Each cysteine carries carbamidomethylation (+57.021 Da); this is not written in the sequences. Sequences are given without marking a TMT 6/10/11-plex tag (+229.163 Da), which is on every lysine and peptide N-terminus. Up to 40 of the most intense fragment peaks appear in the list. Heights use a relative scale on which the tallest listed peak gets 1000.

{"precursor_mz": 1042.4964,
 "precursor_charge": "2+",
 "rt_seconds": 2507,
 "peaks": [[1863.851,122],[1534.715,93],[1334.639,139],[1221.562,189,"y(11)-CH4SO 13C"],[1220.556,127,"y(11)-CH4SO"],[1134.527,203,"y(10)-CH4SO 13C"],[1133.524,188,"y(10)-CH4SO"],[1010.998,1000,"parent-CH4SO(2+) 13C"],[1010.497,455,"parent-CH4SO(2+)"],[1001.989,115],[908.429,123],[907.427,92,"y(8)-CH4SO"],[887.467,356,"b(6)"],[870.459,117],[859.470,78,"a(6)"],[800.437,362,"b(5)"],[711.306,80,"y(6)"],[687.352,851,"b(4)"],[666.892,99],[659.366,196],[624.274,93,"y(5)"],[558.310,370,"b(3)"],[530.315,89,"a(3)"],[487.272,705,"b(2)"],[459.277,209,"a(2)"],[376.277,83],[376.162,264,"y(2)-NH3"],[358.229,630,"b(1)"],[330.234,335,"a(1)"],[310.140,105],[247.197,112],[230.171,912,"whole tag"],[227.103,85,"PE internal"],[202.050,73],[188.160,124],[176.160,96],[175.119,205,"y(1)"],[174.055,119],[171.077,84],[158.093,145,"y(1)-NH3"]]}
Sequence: QEAELSPEM[Oxidation]ISSGSW[Dioxidation]R
P(correct): 85%
Other possibilities: QEAELSP[Oxidation]EMISSGSW[Dioxidation]R, probability 5%
Molecular formula: C84[13C]4H139N22[15N]O33S
Calculated mass: 2082.9731 Da
Precursor error: +2.5 ppm
Share of listed intensity explained: 82%
Cleavages seen: 9 of 15
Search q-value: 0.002
Source protein: Phenylalanine--tRNA ligase alpha subunit (Farsa, Q8C0C7)
Position in protein: 188-203
Observed mass: 2082.978 Da

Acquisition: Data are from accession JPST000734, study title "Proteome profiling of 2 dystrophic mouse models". The sample comes from Mus musculus. Proteins were subjected to digestion with trypsin. Mass spectrometer Q Exactive, fragmentation HCD.